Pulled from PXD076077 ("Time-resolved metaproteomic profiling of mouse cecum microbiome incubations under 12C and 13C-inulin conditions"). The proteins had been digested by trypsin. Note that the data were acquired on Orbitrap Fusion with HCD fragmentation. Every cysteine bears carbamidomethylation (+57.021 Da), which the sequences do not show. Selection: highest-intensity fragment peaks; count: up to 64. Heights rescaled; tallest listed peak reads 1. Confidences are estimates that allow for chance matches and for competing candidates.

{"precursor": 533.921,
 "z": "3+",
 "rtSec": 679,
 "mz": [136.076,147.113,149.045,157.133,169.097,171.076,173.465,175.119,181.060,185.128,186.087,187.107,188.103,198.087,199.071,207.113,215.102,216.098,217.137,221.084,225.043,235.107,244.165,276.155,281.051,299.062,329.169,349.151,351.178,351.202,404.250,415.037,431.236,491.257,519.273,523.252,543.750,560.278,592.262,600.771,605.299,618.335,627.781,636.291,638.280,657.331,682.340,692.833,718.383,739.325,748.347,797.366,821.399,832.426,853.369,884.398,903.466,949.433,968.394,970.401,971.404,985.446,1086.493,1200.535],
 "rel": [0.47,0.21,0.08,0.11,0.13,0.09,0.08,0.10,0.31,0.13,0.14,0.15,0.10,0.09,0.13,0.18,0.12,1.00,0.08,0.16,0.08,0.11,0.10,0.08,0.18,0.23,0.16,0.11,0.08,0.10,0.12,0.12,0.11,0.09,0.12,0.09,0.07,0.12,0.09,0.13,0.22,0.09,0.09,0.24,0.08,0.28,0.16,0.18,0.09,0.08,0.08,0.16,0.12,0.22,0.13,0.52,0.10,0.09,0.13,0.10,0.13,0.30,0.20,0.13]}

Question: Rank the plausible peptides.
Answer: SQIANTTSDYDKEK
P(correct): 0.99

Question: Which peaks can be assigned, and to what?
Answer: 136.08 is immonium Y, 147.11 is y1+, 157.13 is int IA-CO, 185.13 is int IA, 186.09 is int AN, 188.10 is a2+, 198.09 is b2-H2O+, 199.07 is b2-NH3+, 216.10 is b2+, 276.16 is y2+, 404.25 is y3+, 519.27 is y4+, 543.75 is y9++, 592.26 is y10-NH3++, 600.77 is y10++, 627.78 is y11-NH3++, 636.29 is y11++, 682.34 is y5+, 692.83 is y12++, 748.35 is y13-NH3++, 797.37 is y6+, 884.40 is y7+, 985.45 is y8+, 1086.49 is y9+, 1200.54 is y10+